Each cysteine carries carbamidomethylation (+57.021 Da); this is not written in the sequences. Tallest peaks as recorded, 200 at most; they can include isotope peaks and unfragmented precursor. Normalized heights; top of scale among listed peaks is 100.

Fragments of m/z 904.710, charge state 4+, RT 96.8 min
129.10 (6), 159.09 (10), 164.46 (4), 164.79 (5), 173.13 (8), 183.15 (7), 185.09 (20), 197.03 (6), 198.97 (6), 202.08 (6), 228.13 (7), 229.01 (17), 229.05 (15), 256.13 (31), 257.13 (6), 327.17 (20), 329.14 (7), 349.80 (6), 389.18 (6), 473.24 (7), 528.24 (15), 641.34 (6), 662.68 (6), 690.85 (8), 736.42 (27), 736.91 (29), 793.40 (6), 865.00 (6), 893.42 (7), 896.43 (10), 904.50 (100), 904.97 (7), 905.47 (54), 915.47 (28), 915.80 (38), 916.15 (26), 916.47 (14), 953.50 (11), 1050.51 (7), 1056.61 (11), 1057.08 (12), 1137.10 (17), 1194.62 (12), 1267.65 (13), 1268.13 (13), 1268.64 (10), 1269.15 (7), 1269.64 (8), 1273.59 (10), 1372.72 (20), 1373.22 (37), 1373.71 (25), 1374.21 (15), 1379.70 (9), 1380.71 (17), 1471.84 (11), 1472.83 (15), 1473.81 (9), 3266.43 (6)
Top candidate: [+42.0106]-AAAANSGSSLPLFDCPTWAGKPPPGLHLDVVKGDK
Probability correct: 60%
Neutral mass: 3614.811 Da
Fragment annotation: 915.80 y25^3 13C, 1373.22 y25^2 13C, 256.13 b3, 736.91 y14^2 13C, 915.47 y25^3, 736.42 y14^2, 916.15 y25^3 13C2, 1373.71 y25^2 13C2, 185.09 b2, 327.17 b4, 1372.72 y25^2, 1374.21 y25^2 13C3, 1472.83 y14 13C, 528.24 b6, 916.47 y25^3 13C3, 1267.65 y23^2, 1471.84 y14, 159.09 immonium W, 228.13 a3, 473.24 internal PLFD, 641.34 internal PTWAGK, 257.13 b3 13C, 129.10 y1-H2O

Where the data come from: Material from Homo sapiens was analysed. Cleaved with trypsin. Mass spectrometer: Orbitrap Eclipse. Fragmentation method: HCD.